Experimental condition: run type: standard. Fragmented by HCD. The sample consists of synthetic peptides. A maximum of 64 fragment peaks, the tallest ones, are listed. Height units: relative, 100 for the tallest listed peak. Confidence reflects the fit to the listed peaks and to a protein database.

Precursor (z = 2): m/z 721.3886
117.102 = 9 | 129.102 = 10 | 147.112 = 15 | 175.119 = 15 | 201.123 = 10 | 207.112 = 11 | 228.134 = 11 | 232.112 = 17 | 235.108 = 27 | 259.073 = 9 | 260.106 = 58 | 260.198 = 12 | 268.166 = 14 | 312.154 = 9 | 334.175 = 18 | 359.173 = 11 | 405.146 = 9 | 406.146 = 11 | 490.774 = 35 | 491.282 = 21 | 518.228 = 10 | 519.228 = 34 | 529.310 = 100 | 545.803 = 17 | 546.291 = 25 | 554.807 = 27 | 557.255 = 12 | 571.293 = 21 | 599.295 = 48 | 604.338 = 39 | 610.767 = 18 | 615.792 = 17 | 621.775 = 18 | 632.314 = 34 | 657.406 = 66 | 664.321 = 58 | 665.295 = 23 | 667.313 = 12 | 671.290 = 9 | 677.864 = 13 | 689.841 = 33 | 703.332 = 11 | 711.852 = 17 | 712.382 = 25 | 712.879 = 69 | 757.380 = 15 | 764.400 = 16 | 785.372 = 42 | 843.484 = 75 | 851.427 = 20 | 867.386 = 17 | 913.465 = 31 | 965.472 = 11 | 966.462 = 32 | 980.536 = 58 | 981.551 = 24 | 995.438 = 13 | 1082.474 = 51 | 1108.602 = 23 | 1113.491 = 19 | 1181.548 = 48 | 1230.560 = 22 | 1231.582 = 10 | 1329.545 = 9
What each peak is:
m/z 529.310: y5
m/z 843.484: y7
m/z 712.879: prec-NH3(2+)
m/z 657.406: y6
m/z 980.536: y8
m/z 599.295: b5
m/z 785.372: b6
m/z 604.338: y10(2+)
m/z 490.774: y8(2+)
m/z 913.465: b7
m/z 235.108: b2
m/z 554.807: y9(2+)
m/z 712.382: prec-H2O(2+)
m/z 546.291: y9-NH3(2+)
m/z 1108.602: y9
m/z 334.175: b3
m/z 545.803: y9-H2O(2+)
m/z 175.119: y1
m/z 757.380: a6
m/z 677.864: y11(2+)
m/z 228.134: internal-VQ
m/z 207.112: a2
m/z 201.123: internal-SL
Possible peptides:
1. SFVQHWKPSLGR 0.99
Mods: none | Elemental formula: C67H100N20O16 | Calculated mass: 1440.7626 Da | Error: +0.0 ppm | Intensity explained: 49% | Cleavages seen: 8 of 11 | Order taken from the database: P8-G11